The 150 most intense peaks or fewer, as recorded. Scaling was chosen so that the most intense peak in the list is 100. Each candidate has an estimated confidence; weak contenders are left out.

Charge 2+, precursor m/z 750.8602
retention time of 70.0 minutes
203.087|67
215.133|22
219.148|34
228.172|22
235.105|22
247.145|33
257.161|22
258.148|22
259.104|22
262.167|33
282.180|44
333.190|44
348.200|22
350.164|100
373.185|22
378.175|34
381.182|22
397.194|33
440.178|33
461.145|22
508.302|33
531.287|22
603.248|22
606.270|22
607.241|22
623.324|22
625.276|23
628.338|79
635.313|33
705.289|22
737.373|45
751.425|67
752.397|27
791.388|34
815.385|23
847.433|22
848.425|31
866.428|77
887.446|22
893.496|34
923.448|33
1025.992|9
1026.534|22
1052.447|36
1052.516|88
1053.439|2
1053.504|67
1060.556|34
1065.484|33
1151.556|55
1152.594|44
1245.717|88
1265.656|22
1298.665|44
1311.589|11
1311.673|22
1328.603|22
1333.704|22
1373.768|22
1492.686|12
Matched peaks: 737.373 = y6; 866.428 = y7 +E; 1052.516 = y8 +W; 1151.556 = y9 +V; 1298.665 = y10 +F; 203.087 = b2 +MA; 635.313 = b5 +FVW; 228.172 = y2-H2O; 848.425 = y7-H2O
Suggested sequence: MAFVWENDVYVK (0.90)
Mods: none
Monoisotopic mass: 1499.7119 Da
Precursor mass error: -4.0 ppm
Explained intensity: 23%
Bond coverage: 5 of 11
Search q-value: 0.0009
Observed mass: 1499.706 Da
Stretches of unproven order: M1-A2, N7-K12

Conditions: Organism of origin: Oncorhynchus mykiss. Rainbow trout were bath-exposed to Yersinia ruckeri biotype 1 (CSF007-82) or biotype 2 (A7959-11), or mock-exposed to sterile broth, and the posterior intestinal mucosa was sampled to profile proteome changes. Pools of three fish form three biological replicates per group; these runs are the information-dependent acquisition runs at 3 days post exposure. Sample details: material: posterior intestinal mucosa; treatment: mock exposure (sterile tryptic soya broth); time: 3 days post exposure; extract: FASP tryptic digest. Protease: trypsin. The experiment used TripleTOF 5600 as its mass spectrometer.